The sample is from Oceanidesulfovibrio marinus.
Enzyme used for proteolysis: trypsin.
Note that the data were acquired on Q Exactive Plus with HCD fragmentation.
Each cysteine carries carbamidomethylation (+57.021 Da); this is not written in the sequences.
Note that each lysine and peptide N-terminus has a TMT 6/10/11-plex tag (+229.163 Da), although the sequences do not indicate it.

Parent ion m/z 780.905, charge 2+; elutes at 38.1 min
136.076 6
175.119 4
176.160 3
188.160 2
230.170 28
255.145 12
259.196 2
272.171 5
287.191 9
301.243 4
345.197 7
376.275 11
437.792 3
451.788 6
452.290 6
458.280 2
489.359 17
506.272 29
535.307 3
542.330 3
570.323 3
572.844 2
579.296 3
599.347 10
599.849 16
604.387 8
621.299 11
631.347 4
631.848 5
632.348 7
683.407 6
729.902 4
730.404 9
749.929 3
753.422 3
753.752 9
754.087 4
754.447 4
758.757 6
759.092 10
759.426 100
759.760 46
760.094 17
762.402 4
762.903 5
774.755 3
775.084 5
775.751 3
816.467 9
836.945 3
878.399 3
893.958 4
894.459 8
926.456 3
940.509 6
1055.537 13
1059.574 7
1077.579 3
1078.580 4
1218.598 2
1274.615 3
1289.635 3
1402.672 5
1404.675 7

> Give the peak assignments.
175.119 y1, 272.171 y2, 506.272 y4, 621.299 y5, 878.399 y8, 1274.615 y11, 287.191 b1, 570.323 b3, 683.407 b4, 754.447 b5, 940.509 b7, 1055.537 b8, 1218.598 b9, 1289.635 b10, 255.145 y2-NH3, 259.196 a1, 542.330 a3, 136.076 imm(Y), 230.170 tag ion

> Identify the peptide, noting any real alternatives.
GPWLAADDYAPR
Match probability: 99%
Next best: none

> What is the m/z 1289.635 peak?
Ion b10 is the peak at m/z 1289.635: the first 10 residues (GPWLAADDYA), charge 1+.